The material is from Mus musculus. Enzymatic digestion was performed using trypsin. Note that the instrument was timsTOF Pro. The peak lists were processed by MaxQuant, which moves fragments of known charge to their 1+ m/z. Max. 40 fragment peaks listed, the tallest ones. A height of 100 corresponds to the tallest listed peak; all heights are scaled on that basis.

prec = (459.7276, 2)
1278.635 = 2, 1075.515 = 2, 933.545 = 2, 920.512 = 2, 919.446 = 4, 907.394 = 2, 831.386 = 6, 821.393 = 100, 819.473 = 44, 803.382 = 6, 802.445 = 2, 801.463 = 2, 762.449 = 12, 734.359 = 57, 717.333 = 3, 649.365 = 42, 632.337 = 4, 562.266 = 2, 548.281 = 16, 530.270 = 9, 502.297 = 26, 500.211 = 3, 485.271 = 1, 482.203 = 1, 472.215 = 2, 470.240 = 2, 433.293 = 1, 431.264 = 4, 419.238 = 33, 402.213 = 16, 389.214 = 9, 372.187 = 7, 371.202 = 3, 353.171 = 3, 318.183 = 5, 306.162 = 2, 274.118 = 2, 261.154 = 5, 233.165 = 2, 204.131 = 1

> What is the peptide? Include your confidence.
PSWEPFR (prob. 0.99)

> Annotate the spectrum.
274.118: int SW, 402.213: y3-NH3, 419.238: y3, 472.215: a4, 482.203: b4-H2O, 500.211: b4, 530.270: y4-H2O, 548.281: y4, 717.333: y5-NH3, 734.359: y5, 803.382: y6-H2O, 821.393: y6

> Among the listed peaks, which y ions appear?
y3, y4, y5 and y6.

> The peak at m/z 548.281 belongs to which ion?
Peak at m/z 548.281, assigned y4: the last 4 residues (EPFR), charge 1+.

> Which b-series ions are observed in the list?
b4.